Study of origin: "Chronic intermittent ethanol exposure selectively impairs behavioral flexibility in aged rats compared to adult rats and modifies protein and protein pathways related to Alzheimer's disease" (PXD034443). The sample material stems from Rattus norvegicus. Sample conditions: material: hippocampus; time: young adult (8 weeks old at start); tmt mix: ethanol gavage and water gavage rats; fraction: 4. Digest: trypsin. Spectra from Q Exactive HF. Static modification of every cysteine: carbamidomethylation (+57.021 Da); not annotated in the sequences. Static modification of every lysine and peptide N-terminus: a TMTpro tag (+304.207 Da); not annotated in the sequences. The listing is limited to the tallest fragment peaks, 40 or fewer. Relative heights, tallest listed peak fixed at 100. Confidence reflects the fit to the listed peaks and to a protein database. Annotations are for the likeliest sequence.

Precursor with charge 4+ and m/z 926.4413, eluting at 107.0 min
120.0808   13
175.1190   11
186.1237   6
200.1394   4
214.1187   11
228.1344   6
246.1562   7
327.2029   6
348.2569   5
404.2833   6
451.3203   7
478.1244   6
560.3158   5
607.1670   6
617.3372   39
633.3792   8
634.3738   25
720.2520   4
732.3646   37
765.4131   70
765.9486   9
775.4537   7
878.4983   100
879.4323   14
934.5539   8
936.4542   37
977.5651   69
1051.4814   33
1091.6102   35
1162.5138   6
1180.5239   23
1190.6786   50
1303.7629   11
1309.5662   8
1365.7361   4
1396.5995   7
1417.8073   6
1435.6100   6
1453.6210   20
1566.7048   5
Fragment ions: 175.1190 [y1 +R] | 246.1562 [y2 +A] | 560.3158 [y6] | 617.3372 [y7 +G] | 732.3646 [y8 +D] | 879.4323 [y9 +F] | 936.4542 [y10 +G] | 1051.4814 [y11 +D] | 1180.5239 [y12 +E] | 1309.5662 [y13 +E] | 1396.5995 [y14 +S] | 1453.6210 [y15 +G] | 1566.7048 [y16 +L] | 404.2833 [b1 +V] | 634.3738 [b3 +TE] | 765.4131 [b4 +M] | 878.4983 [b5 +L] | 977.5651 [b6 +V] | 1091.6102 [b7 +N] | 1190.6786 [b8 +V] | 1303.7629 [b9 +L] | 1417.8073 [b10 +N] | 1162.5138 [y12-H2O] | 1435.6100 [y15-H2O] | 186.1237 [int(VN-CO)] | 200.1394 [int(LN-CO)] | 214.1187 [int(VN)] | 228.1344 [int(LN)] | 327.2029 [int(LVN)] | 478.1244 [int(CSDD)] | 120.0808 [F immonium]
Peptide matches:
- VTEMLVNVLNICSDDELGSEEDGFDGATAAAR (confidence 0.99)
Modifications: only the fixed ones
Elemental formula: C148[13C]7H249N39[15N]2O59S2
Share of listed intensity explained: 92%
Backbone bonds with an ion: 22 of 31
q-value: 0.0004
Source protein: Protein phosphatase 3 catalytic subunit alpha (Ppp3ca, P63329)
Taxon: Rattus norvegicus
Precursor neutral mass: 3701.736 Da